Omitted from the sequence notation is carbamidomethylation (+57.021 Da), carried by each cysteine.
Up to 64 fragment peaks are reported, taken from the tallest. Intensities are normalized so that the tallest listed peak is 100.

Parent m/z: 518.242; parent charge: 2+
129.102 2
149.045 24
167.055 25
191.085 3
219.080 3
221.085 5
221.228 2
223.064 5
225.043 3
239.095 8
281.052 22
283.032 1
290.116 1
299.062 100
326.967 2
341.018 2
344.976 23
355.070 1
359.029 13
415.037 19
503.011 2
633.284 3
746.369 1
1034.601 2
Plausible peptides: {"M[Oxidation]AAIGDENAK": "90%"}
Modified residues: oxidation on M1
Theoretical neutral mass: 1034.4703 Da
Matched intensity: 5%
Backbone bonds with an ion: 3 of 9
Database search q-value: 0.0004
Precursor neutral mass: 1034.469 Da
Order not fixed by the main ion series: M1-A2, G5-K10
Assignments:
129.102 y1-H2O+
191.085 a2+
219.080 b2+
290.116 b3+
633.284 y6+
746.369 y7+

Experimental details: The proteins were cleaved with trypsin. Instrument | Orbitrap Fusion. Note that fragments of known charge are reported as if singly charged.